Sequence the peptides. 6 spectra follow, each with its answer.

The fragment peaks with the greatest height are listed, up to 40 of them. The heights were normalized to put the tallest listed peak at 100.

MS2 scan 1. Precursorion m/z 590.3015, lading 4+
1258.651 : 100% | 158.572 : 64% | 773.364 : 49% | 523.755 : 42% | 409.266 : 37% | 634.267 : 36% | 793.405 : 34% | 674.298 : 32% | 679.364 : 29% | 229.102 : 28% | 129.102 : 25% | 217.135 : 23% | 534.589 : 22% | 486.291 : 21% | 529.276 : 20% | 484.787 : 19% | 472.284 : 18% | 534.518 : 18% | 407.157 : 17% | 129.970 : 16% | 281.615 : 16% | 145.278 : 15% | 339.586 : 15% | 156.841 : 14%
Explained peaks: {"472.284": "y4+", "523.755": "y9++", "1258.651": "y11+", "679.364": "y12++", "793.405": "y14++", "529.276": "y14+++", "674.298": "b6+", "773.364": "b7+", "229.102": "int PM"}
Candidate peptides:
  VKDSEDVPMVLVGNKC[Carbamidomethyl]DLPSR: 0.90

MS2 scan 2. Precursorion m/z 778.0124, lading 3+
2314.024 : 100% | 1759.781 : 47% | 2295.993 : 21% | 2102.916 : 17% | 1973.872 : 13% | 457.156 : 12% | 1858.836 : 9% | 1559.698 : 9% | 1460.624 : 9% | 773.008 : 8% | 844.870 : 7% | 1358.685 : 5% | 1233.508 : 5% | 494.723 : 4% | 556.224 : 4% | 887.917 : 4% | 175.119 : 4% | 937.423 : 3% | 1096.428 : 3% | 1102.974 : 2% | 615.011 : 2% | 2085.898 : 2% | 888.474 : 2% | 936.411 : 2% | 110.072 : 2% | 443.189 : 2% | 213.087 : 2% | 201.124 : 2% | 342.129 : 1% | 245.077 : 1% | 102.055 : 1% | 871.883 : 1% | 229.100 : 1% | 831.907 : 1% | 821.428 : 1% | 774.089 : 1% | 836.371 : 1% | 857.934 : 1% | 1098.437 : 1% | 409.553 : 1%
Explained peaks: {"175.119": "y1+", "936.411": "y8+", "1096.428": "y9+", "1233.508": "y10+", "1460.624": "y12+", "1559.698": "y13+", "844.870": "y14++", "1759.781": "y15+", "1858.836": "y16+", "1973.872": "y17+", "2102.916": "y18+", "836.371": "y14-NH3++", "871.883": "y15-NH3++", "2085.898": "y18-NH3+", "213.087": "b2-NH3+", "342.129": "b3-NH3+", "457.156": "b4-NH3+", "556.224": "b5-NH3+", "245.077": "int ED", "102.055": "E immonium", "110.072": "H immonium"}
Candidate peptides:
  QTEDVAEVLNHC[Carbamidomethyl]ASSNWSER: 0.99

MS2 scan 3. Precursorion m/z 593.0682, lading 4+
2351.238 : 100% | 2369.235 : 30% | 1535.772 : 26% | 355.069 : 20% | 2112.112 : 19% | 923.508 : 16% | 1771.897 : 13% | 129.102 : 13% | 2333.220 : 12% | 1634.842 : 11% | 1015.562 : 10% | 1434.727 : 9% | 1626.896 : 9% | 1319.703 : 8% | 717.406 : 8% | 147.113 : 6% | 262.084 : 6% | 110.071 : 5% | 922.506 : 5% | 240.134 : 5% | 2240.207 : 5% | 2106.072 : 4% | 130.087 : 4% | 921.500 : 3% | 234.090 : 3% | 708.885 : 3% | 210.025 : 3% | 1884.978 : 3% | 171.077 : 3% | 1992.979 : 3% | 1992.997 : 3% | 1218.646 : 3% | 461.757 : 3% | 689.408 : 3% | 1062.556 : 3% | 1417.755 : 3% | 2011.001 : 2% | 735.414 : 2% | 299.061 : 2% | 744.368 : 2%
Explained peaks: {"147.113": "y1+", "1062.556": "y9+", "1218.646": "y11+", "1319.703": "y12+", "1434.727": "y13+", "1535.772": "y14+", "1634.842": "y15+", "1771.897": "y16+", "1884.978": "y17+", "2112.112": "y19+", "2240.207": "y20+", "735.414": "b6+", "2011.001": "b18+", "129.102": "y1-H2O+", "130.087": "y1-NH3+", "240.134": "b2-H2O+", "717.406": "b6-H2O+", "1992.979": "b18-H2O+", "2106.072": "b19-H2O+", "2369.235": "precursor+", "110.071": "H immonium"}
Candidate peptides:
  EKNLLHVTDTGVGMTREELVK: 0.99

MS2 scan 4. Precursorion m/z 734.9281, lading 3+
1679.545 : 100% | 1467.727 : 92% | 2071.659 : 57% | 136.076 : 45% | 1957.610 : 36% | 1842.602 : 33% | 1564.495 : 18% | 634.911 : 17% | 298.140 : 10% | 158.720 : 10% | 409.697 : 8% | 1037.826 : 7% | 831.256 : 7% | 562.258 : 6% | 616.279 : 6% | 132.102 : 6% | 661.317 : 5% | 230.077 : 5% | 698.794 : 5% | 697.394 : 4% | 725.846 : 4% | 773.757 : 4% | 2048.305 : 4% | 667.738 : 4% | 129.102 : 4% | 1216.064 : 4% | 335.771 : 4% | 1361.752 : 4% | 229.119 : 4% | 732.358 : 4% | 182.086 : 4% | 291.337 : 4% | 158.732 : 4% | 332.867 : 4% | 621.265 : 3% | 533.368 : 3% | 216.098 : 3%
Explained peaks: {"132.102": "y1+", "1037.826": "y17++", "667.738": "b11++", "1564.495": "b13+", "1679.545": "b14+", "1842.602": "b15+", "1957.610": "b16+", "2071.659": "b17+", "229.119": "y2-NH3+", "773.757": "b13-H2O++", "831.256": "b14-H2O++", "230.077": "int DN", "136.076": "Y immonium"}
Candidate peptides:
  KREDDDDDDDDDDDYDNL: 0.90

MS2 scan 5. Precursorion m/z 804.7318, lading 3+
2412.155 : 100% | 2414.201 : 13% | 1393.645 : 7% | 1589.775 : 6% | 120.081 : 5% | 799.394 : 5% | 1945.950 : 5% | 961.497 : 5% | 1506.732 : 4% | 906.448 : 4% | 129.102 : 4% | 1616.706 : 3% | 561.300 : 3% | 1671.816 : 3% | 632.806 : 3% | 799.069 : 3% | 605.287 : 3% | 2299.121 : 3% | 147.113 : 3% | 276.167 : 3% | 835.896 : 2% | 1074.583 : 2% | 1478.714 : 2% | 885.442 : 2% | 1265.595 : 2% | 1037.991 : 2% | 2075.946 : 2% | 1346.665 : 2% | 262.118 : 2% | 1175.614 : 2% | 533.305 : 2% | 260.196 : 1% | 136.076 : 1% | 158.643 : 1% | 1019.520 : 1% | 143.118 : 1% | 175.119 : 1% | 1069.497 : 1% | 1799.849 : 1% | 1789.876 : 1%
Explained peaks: {"175.119": "y1+", "276.167": "y2+", "605.287": "y5+", "906.448": "y8+", "835.896": "y14++", "1945.950": "y16+", "1037.991": "y17++", "632.806": "b10++", "1393.645": "b11+", "1506.732": "b12+", "1589.775": "b13-H2O+", "1789.876": "b15-H2O+", "120.081": "F immonium"}
Candidate peptides:
  [Gln->pyro-Glu]-QLIEFQHRNDELTSLAEETR: 0.90

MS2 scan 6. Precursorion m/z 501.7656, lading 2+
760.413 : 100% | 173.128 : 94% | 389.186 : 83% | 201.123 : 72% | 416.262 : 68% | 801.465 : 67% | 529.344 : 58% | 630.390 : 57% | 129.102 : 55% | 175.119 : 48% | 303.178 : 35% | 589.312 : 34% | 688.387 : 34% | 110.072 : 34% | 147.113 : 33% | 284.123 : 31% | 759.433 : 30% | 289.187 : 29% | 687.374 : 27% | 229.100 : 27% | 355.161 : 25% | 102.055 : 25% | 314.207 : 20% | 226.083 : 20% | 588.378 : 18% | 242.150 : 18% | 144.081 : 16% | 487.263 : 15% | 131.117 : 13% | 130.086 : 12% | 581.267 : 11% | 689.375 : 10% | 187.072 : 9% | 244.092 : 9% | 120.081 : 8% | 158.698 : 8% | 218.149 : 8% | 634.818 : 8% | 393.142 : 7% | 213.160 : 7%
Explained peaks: {"175.119": "y1+", "303.178": "y2+", "416.262": "y3+", "529.344": "y4+", "630.390": "y5+", "759.433": "y6+", "244.092": "b2+", "226.083": "b2-H2O+", "102.055": "a1+"}
Candidate peptides:
  ENETLIQR: 0.98

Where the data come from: Sample origin: Homo sapiens. For digestion, trypsin was used. Spectrometer: Q Exactive Plus. The peak lists were processed by MaxQuant, which moves fragments of known charge to their 1+ m/z.